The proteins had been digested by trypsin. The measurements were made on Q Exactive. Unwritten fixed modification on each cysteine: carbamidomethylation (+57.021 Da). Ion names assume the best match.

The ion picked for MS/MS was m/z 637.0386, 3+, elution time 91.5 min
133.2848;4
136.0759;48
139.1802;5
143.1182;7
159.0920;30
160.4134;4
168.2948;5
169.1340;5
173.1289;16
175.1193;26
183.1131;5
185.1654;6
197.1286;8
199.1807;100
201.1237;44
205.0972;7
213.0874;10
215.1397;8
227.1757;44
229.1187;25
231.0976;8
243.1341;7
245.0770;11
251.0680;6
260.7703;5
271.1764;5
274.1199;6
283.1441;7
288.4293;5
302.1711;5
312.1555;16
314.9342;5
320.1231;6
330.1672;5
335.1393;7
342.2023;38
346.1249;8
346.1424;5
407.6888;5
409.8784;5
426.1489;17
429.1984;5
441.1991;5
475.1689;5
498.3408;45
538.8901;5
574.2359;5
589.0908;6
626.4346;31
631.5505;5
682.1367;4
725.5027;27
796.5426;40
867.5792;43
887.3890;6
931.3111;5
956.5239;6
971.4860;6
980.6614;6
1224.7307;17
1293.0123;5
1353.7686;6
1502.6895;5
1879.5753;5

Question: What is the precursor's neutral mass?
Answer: It comes to 1908.094 Da, via (m/z − 1.00728) × 3.

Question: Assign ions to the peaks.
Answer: y1 = 175.12; y4 = 498.34; y5 = 626.43; y6 = 725.50; y7 = 796.54; y8 = 867.58; y9 = 980.66; y11 = 1224.73; y12 = 1353.77; b2 = 227.18; b3 = 342.20; y2-17 = 271.18; a2 = 199.18; internal-LT-18 = 197.13; internal-LD-28 = 201.12; internal-TE-18 = 213.09; internal-LT = 215.14; internal-LD = 229.12; internal-TE = 231.10; internal-EL = 243.13; internal-ED = 245.08; internal-DLT-18 = 312.16; internal-DLT = 330.17; internal-TED = 346.12; internal-DELA = 429.20; internal-TEDE = 475.17

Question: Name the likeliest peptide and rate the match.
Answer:
* ILDLTEDELAAVKPLLR	99%

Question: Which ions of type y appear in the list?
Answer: y1, y4, y5, y6, y7, y8, y9, y11 and y12.

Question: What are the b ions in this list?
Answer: b2 and b3.